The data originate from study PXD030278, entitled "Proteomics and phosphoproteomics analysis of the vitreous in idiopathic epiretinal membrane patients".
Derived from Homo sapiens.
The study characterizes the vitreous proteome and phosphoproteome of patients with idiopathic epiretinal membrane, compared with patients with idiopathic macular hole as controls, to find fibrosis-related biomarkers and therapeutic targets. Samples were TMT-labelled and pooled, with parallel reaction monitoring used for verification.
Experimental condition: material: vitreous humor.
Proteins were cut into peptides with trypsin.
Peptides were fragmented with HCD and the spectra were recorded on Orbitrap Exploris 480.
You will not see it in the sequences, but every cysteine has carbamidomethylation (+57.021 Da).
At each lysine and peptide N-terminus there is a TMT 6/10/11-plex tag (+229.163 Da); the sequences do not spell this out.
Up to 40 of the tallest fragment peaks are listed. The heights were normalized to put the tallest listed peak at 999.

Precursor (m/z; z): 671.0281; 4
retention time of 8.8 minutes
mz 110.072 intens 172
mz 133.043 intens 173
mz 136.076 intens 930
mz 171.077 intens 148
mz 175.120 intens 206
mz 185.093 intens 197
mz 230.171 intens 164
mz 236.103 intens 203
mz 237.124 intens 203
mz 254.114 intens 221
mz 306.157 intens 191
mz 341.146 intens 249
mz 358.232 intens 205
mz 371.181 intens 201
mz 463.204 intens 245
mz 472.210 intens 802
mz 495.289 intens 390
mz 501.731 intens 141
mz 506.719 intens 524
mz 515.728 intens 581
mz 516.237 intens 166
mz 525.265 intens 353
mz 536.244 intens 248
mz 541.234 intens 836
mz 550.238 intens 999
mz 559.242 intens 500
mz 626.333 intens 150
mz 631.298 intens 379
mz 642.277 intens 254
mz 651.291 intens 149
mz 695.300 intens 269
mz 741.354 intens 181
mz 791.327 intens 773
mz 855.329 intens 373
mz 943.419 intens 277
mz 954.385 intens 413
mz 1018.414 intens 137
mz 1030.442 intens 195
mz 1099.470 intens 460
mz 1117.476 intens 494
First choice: QHMDSDSSPSSSSTYCNQM[Oxidation]MR 0.65 / QHMDSDSSPSSSSTYCNQMM[Oxidation]R 0.35
The doubt is over which residue is modified.
Protein match: Ribonuclease pancreatic (RNASE1, P07998); Position in protein: 39-59
Peak annotations, taking the likeliest candidate:
| m/z | ion |
|---|---|
| 110.072 | imm. H |
| 133.043 | imm. C(cam) |
| 136.076 | imm. Y |
| 175.120 | y1 |
| 185.093 | internal-SP |
| 230.171 | whole tag |
| 306.157 | y2 |
| 358.232 | b1 |
| 371.181 | b4++ |
| 463.204 | b6-H2O++ |
| 472.210 | b6++ |
| 495.289 | b2 |
| 506.719 | b7-H2O++ |
| 515.728 | b7++ |
| 550.238 | b8-H2O++ |
| 559.242 | b8++ |
| 626.333 | b3 |
| 631.298 | y5-CH4SO |
| 642.277 | b10-H2O++ |
| 651.291 | b10++ |
| 695.300 | y5 |
| 741.354 | b4 |
| 791.327 | y6-CH4SO |
| 855.329 | y6 |
| 943.419 | b6 |
| 1030.442 | b7 |
| 1099.470 | b8-H2O |
| 1117.476 | b8 |